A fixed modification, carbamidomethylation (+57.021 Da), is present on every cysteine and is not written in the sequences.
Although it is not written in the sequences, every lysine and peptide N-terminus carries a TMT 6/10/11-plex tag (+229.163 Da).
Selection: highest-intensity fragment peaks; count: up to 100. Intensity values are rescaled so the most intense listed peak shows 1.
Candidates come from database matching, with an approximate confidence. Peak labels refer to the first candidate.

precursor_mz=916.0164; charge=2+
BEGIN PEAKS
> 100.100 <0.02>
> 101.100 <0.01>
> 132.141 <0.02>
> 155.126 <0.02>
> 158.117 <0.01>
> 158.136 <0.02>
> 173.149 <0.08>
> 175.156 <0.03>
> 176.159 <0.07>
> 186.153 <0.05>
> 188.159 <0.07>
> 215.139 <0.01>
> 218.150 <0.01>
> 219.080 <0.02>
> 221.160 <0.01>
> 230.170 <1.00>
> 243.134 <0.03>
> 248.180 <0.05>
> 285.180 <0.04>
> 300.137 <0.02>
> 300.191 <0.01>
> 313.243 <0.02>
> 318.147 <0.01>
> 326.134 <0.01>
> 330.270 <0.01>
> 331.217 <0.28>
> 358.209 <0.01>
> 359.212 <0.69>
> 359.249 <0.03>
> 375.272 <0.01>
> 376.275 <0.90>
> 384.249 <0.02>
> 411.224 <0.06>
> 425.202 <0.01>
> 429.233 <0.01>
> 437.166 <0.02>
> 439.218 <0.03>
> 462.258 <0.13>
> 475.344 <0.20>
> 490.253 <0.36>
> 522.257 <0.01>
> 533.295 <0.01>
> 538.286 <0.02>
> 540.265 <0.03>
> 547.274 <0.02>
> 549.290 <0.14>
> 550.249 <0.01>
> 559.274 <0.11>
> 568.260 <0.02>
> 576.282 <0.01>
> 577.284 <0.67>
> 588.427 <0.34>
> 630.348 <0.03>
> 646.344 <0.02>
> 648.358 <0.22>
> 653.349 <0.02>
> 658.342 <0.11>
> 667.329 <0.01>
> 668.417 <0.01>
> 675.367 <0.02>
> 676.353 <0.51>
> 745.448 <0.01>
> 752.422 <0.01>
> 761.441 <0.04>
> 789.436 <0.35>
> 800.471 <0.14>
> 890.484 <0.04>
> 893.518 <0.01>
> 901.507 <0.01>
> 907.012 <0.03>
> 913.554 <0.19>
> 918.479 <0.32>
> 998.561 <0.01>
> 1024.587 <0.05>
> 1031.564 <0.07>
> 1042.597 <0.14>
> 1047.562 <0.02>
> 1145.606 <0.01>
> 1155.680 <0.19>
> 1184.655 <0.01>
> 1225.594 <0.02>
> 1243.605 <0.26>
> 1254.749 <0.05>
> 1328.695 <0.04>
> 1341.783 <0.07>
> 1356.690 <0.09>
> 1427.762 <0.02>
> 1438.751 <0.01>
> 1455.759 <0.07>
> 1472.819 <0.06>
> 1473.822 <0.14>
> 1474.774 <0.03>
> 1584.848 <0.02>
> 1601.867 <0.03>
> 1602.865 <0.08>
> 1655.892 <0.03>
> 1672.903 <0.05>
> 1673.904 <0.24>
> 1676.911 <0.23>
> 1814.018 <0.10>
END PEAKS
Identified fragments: none
Sequence: unassigned

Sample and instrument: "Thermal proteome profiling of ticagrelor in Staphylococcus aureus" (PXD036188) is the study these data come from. Sample: Staphylococcus aureus. Sample conditions: tmt mix: ticagrelor doses and temperatures (2D thermal proteome profiling). Digestion was done with trypsin. Instrument for these spectra: Q Exactive.